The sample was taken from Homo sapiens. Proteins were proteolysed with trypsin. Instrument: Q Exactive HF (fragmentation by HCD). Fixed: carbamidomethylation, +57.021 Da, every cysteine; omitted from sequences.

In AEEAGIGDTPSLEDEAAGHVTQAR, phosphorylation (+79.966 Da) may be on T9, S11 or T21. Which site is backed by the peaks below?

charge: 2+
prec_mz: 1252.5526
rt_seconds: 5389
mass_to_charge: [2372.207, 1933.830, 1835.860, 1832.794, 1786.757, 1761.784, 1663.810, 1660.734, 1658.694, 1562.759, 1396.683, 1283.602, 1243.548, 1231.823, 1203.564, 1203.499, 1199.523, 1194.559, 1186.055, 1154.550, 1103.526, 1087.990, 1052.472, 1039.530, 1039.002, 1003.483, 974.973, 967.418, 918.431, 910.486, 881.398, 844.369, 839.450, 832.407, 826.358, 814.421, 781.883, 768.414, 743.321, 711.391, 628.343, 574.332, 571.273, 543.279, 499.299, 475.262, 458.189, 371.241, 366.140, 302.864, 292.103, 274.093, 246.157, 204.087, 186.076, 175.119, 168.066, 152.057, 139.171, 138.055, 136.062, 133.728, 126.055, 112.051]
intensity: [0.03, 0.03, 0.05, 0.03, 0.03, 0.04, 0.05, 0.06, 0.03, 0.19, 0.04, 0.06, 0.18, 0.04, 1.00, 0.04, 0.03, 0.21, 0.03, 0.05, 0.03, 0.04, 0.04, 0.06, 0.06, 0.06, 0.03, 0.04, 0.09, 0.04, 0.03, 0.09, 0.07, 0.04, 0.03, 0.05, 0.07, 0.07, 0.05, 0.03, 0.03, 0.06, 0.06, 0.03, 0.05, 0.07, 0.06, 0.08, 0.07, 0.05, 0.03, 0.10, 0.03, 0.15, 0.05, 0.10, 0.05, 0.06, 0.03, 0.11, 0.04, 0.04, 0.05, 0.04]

The peptide is AEEAGIGDTPS(ph)LEDEAAGHVTQAR, with the modification on S11. A modification at S11 accounts for b(9)+ at 844.369 and y(15)+ at 1660.734, whereas one at T9 does not. Localization to S11 is in line with y(4)+ at 475.262, y(7)+ at 768.414 and y(8)+ at 839.450; localization to T21 is not.

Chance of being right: 0.99
Peaks accounted for:
175.119  y(1)+
246.157  y(2)+
475.262  y(4)+
574.332  y(5)+
711.391  y(6)+
768.414  y(7)+
839.450  y(8)+
910.486  y(9)+
1039.530  y(10)+
1154.550  y(11)+
1283.602  y(12)+
1396.683  y(13)+
1660.734  y(15)+
1761.784  y(16)+
881.398  y(16)++
1933.830  y(18)+
967.418  y(18)++
1052.472  y(20)++
1087.990  y(21)++
458.189  b(5)+
571.273  b(6)+
743.321  b(8)+
844.369  b(9)+
1562.759  y(15)-H3PO4+
781.883  y(15)-H3PO4++
1663.810  y(16)-H3PO4+
832.407  y(16)-H3PO4++
1835.860  y(18)-H3PO4+
918.431  y(18)-H3PO4++
974.973  y(19)-H3PO4++
1003.483  y(20)-H3PO4++
1039.002  y(21)-H3PO4++
1103.526  y(22)-H3PO4++
826.358  b(9)-H2O+
1203.499  b(12)-H2O+
1832.794  b(19)-H3PO4+
543.279  a(6)+
1203.564  prec-H3PO4++
1243.548  prec-H2O++